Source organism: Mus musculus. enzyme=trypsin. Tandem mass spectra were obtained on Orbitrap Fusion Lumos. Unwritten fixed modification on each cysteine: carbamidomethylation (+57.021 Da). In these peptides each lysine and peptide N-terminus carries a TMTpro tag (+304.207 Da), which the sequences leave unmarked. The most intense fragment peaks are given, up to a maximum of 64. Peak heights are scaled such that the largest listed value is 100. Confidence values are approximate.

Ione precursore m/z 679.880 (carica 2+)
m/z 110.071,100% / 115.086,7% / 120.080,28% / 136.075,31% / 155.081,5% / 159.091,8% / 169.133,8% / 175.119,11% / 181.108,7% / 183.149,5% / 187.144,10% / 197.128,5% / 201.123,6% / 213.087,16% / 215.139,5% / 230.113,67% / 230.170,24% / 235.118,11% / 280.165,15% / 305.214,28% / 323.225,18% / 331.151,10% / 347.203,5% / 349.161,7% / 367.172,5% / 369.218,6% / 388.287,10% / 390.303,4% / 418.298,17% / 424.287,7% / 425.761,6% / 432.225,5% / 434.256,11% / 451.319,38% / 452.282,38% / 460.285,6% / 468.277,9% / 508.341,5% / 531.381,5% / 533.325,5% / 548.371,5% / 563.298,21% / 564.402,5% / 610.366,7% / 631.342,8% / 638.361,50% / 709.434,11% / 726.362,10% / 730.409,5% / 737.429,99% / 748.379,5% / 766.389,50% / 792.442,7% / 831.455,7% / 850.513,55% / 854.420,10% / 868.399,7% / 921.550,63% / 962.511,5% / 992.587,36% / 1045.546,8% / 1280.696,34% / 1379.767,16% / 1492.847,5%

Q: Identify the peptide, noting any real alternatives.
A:
  FWVLAAHPN [0.99]

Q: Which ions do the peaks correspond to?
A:
y2: 230.113
y3: 367.172
b1: 452.282
b2: 638.361
b3: 737.429
b4: 850.513
b5: 921.550
b6: 992.587
y2-NH3: 213.087
y3-H2O: 349.161
a1: 424.287
a2: 610.366
a3: 709.434
int. HP: 235.118
imm H: 110.071
imm F: 120.080
imm W: 159.091
cleaved tag: 305.214